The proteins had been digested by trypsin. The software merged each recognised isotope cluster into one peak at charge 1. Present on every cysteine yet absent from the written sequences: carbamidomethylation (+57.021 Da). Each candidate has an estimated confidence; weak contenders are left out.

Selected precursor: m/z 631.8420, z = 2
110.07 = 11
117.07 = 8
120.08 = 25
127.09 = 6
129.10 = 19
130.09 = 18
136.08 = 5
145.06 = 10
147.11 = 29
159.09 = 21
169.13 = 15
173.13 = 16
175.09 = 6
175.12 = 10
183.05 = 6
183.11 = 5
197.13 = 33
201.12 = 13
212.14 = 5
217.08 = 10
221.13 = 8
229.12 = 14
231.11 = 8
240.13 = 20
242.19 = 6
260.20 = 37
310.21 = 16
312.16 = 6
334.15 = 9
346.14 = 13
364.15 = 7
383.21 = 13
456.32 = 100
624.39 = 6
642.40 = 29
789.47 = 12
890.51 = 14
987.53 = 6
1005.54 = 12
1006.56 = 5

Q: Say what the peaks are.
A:
147.11 y1 +K
260.20 y2 +I
456.32 y4 +PV
642.40 y5 +W
789.47 y6 +F
890.51 y7 +T
1005.54 y8 +D
145.06 b2 +GS
129.10 y1-H2O
130.09 y1-NH3
242.19 y2-H2O
987.53 y8-H2O
240.13 b3-H2O
117.07 a2
169.13 int PV-CO
173.13 int SL-CO
183.11 int SL-H2O
197.13 int PV
201.12 int SL
217.08 int DT
229.12 int LD
310.21 int PVI
334.15 int FW
346.14 int DTF-H2O
364.15 int DTF
383.21 int WPV
120.08 imm F
159.09 imm W

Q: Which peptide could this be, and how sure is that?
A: GSLDTFWPVIK (99%)

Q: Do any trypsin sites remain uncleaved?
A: Zero missed sites.

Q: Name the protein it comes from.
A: Very-long-chain (3R)-3-hydroxyacyl-CoA dehydratase (LOC118262516, A0A9R0EF28, Spodoptera frugiperda), residues 48 to 58.

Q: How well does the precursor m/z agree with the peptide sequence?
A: A theoretical m/z of 631.8426 puts the error at -1.0 ppm.

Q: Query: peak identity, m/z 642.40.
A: At m/z 642.40 the ion is y5, which denotes the last 5 residues (WPVIK), charge 1+.